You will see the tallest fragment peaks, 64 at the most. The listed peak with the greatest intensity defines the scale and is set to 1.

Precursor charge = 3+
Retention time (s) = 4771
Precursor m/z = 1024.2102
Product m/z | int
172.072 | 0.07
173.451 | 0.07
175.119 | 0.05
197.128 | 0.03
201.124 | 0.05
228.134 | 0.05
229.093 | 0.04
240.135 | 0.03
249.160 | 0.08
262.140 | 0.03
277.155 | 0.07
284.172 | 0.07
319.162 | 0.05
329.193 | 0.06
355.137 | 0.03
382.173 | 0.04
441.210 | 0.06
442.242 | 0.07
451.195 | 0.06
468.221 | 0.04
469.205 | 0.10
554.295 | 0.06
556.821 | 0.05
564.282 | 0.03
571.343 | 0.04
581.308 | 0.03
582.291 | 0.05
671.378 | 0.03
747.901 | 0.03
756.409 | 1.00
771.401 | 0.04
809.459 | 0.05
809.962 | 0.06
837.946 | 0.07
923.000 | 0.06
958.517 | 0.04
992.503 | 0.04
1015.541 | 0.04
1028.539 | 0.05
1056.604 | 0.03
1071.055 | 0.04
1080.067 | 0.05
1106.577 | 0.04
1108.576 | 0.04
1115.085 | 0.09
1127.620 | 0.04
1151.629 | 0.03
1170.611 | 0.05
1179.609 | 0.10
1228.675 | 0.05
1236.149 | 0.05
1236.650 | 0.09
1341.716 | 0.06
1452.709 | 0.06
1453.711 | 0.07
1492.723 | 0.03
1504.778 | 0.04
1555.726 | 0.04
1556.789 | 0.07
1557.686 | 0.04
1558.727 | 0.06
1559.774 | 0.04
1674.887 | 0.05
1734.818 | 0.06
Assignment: LNGTGGIIEAKN(deam)AGIGLYGNKGTVTVEGTHK, doubtful; else LNGTGGIIEAKNAGIGLYGN(deam)KGTVTVEGTHK, doubtful
The site of the modification is ambiguous.
Precursor neutral mass: 3069.609 Da
Annotated peaks (best match):
228.13,b2
284.17,y2
442.24,y4
771.40,y7
1028.54,y10

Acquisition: Biological source: Fusobacterium nucleatum subsp. nucleatum ATCC 23726. Experimental condition: strain: ATCC 23726; material: cells; genome: NZ_CP028109.1. Cleavage enzyme: trypsin. Instrument = Orbitrap Fusion; fragmentation = HCD.